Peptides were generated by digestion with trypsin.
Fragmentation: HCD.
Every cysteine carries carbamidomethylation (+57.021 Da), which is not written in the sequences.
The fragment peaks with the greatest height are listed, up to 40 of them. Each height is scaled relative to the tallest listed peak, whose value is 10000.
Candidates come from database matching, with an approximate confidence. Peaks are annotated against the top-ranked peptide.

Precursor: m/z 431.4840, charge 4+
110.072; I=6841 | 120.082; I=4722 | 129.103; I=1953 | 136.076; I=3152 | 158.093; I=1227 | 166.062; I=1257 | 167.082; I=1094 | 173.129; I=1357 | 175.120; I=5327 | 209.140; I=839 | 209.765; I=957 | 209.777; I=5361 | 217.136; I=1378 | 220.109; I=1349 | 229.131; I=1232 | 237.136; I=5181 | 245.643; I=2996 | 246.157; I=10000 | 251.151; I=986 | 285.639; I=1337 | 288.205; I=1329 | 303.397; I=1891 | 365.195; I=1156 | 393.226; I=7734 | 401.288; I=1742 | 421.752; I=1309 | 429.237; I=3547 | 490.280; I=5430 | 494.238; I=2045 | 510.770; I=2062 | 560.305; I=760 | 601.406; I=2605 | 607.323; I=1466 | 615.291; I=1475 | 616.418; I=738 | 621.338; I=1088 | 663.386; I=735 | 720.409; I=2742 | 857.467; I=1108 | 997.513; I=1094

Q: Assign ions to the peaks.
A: imm(H) 110.072, imm(F) 120.082, imm(Y) 136.076, y1-NH3 158.093, y1 175.120, a2 209.140, y2-NH3 229.131, b2 237.136, y4^2+ 245.643, y2 246.157, int LH 251.151, b3 365.195, y3 393.226, b7^2+ 429.237, y4 490.280, b4 494.238, b8^2+ 510.770, b9^2+ 560.305, b5 607.323, b6 720.409, b7 857.467

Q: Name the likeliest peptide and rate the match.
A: VHQEILHYVNPFAR
Confidence: confident

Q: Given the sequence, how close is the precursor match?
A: From the calculated m/z, 431.4823, an error of +3.9 ppm follows.

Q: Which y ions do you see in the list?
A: y1, y2, y3 and y4.